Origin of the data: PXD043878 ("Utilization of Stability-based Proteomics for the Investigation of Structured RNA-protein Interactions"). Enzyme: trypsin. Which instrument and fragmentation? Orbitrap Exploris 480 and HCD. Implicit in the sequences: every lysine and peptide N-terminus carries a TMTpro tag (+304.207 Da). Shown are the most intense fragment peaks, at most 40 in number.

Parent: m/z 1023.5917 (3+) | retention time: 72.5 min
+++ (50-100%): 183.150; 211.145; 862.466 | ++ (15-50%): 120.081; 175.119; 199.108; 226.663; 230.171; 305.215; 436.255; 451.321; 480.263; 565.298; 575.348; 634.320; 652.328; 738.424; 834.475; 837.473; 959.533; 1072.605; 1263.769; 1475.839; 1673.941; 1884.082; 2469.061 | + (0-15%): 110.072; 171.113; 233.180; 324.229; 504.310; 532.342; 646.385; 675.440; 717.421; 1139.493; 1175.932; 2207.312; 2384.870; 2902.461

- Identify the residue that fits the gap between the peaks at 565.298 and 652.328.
  The observed gap, 87.030, agrees with the residue mass of serine (S), 87.032.

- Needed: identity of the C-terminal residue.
  R (arginine).

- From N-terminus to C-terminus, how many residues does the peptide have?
  Peptide length = 22 residues.

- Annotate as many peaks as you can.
  171.113 internal-PT-CO, 175.119 y1, 183.150 internal-PI-CO, 199.108 internal-PT, 211.145 internal-PI, 305.215 cleaved tag, 324.229 internal-IPI, 436.255 b1, 532.342 y6 2+, 565.298 b2, 634.320 b3-H2O, 652.328 b3, 675.440 internal-EKL, 738.424 y10 2+, 834.475 a5, 837.473 y12 2+, 862.466 b5, 1072.605 b7, 1263.769 y8, 1475.839 y10, 1673.941 y12, 1884.082 y14, 2207.312 y17

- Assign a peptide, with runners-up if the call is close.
  MESPIPILPLPTPDAETEKLIR
Match confidence: secure, 99%
Lower-ranked matches: -

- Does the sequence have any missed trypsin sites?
  1 altogether: after K19.